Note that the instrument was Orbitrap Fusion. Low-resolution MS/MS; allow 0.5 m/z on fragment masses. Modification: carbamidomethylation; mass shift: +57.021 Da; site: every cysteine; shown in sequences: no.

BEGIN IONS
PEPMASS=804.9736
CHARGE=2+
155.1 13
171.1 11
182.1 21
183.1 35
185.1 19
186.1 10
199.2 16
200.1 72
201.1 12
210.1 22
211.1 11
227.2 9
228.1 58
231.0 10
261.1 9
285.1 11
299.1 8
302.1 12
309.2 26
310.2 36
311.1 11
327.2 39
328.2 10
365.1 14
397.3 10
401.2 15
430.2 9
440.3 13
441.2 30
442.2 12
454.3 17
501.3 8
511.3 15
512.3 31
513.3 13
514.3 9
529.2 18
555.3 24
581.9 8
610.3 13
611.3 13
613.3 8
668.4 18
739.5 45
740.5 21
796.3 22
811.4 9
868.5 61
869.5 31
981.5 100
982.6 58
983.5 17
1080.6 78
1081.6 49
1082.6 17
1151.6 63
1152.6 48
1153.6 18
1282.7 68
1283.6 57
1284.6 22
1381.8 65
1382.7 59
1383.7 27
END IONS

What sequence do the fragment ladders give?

Charge 2+ and m/z 804.9736 put the neutral mass of the precursor at 1607.933 Da.

y ladder (C-terminus first), start = water + proton (19.018):
y 185.1: +166.1 = a gap that this step does not resolve
y 397.3: +212.2 = a mass that would fit D + P, or L/I + V
y 454.3: +57.0 = G
y 555.3: +101.0 = T
y 668.4: +113.1 = L/I
y 739.5: +71.1 = A
y 868.5: +129.0 = E
y 981.5: +113.0 = L/I
y 1080.6: +99.1 = V
y 1151.6: +71.0 = A
y 1282.7: +131.1 = M
y 1381.8: +99.1 = V
Delta mass, final y ion to intact peptide (MH+): 227.1 = a mass that would fit A + R, or K/Q + V, or L/I + N

b series | from N-terminus | start H+ (1.007):
b2 228.1: +227.1 = a mass that would fit A + R, or K/Q + V, or L/I + N
b3 327.2: +99.1 = V
b5 529.2: +202.0 = a mass that would fit A + M, or D + S, or T + T

What the steps support is <227.1>VMAVLEALTG<212.2><166.1>; they leave the rest open. Read L as L or I.

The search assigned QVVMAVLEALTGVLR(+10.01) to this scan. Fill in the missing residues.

QV accounts for the 227.1 gap (calc. 227.127).
VL accounts for the 212.2 gap (calc. 212.152).
R(+10.01) accounts for the 166.1 gap (calc. 166.109).
Calculated mass 1607.931 Da; observed 1607.933 Da.

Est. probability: 99%
Fragment annotation:
y1 185.1
a2 200.1
b2-H2O 210.1
b2 228.1
a3 299.1
b3-H2O 309.2
b3-NH3 310.2
b3 327.2
y3 397.3
a4 430.2
b4-H2O 440.3
b4-NH3 441.2
b4-NH3 isotope 442.2
y4 454.3
a5 501.3
b5-H2O 511.3
b5-NH3 512.3
b5-NH3 isotope 513.3
b5 529.2
y5 555.3
b6-H2O 610.3
b6-NH3 611.3
y6 668.4
y7 739.5
y7 isotope 740.5
parent-H2O(2+) 796.3
y8 868.5
y8 isotope 869.5
y9 981.5
y9 isotope 982.6
y10 1080.6
y10 isotope 1081.6
y11 1151.6
y11 isotope 1152.6
y12 1282.7
y12 isotope 1283.6
y13 1381.8
y13 isotope 1382.7